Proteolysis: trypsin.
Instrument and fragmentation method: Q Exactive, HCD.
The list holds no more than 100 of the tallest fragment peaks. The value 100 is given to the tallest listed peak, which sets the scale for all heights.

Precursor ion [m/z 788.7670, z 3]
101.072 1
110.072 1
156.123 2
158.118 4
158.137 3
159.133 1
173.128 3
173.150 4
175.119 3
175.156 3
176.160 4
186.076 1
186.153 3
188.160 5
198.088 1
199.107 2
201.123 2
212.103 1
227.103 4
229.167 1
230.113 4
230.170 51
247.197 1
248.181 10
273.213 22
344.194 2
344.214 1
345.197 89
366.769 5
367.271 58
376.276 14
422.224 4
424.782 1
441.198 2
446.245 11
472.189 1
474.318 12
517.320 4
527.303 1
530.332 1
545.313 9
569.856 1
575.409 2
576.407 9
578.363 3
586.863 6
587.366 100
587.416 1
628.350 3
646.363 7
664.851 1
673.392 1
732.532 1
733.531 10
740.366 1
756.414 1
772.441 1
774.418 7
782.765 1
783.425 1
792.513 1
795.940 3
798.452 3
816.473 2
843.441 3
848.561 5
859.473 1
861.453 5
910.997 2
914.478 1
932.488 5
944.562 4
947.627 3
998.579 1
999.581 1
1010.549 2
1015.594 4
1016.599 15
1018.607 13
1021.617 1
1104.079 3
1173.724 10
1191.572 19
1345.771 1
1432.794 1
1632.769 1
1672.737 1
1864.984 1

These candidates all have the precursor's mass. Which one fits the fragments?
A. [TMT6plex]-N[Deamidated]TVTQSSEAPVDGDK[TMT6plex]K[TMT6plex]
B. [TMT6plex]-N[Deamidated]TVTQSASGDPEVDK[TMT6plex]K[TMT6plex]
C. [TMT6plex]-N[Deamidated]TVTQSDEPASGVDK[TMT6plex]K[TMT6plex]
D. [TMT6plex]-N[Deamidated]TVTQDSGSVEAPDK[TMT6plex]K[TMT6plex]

The answer is B, [TMT6plex]-N[Deamidated]TVTQSASGDPEVDK[TMT6plex]K[TMT6plex].

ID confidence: 0.99
Assignments: 101.072 imm(Q), 173.128 internal-TV-CO, 199.107 internal-PE-CO, 201.123 internal-TV, 212.103 internal-TQ-H2O, 227.103 internal-PE, 230.113 internal-TQ, 230.170 whole tag, 345.197 b(1), 367.271 y(2)^2, 376.276 y(1), 424.782 y(3)^2, 441.198 internal-DPEV, 446.245 b(2), 474.318 y(4)^2, 517.320 a(3), 527.303 b(3)-H2O, 545.313 b(3), 578.363 y(6)-H2O^2, 587.366 y(6)^2, 628.350 b(4)-H2O, 646.363 b(4), 673.392 y(8)^2, 733.531 y(2), 756.414 b(5)-H2O, 774.418 b(5), 782.765 precursor-H2O^3, 795.940 y(11)^2, 798.452 internal-PEVDK[TMT6plex], 843.441 b(6)-H2O, 848.561 y(3), 861.453 b(6), 914.478 b(7)-H2O, 932.488 b(7), 947.627 y(4), 1010.549 y(15)^2, 1173.724 y(6), 1191.572 b(10), 1345.771 y(8), 1432.794 y(9)